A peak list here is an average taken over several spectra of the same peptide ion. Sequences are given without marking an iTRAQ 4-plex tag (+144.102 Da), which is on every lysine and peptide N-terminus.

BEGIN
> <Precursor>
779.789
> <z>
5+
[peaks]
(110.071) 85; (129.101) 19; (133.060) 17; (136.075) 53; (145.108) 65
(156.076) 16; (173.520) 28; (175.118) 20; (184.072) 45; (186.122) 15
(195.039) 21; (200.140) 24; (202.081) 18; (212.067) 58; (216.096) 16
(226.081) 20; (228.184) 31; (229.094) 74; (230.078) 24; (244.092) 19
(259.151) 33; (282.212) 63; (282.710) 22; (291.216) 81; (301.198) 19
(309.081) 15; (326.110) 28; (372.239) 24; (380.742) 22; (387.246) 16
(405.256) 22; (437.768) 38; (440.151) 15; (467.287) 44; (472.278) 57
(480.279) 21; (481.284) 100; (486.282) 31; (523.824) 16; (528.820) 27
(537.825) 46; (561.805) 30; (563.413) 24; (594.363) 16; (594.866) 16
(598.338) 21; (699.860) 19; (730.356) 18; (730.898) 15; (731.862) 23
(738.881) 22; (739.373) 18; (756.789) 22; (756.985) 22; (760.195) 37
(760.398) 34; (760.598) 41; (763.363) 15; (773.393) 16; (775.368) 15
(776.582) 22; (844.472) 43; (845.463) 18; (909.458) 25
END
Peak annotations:
* 291.216 = y(1)+
* 563.413 = y(2)+
* 282.212 = y(2)++
* 561.805 = y(7)++
* 380.742 = b(4)++
* 437.768 = b(5)++
* 481.284 = b(6)++
* 537.825 = b(7)++
* 594.363 = b(8)++
* 472.278 = b(6)-H2O++
* 528.820 = b(7)-H2O++
* 760.195 = prec-H3PO4^5
* 145.108 = cleaved tag
* 282.710 = y(2)++ isotope
* 594.866 = b(8)++ isotope
* 760.398 = prec-H3PO4^5 isotope
* 760.598 = prec-H3PO4^5 2nd isotope
Likeliest peptide: IKTENSLLENNS[Phospho]NENKSETDNENSDKK
Est. probability: 0.40
Also possible: IKTENSLLENNSNENKS[Phospho]ETDNENSDKK 0.25; IKTENSLLENNSNENKSET[Phospho]DNENSDKK 0.15; IKTENS[Phospho]LLENNSNENKSETDNENSDKK 0.10
The peaks do not settle the modification site.

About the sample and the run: The sample comes from Plasmodium falciparum. Peptide fragmentation: HCD.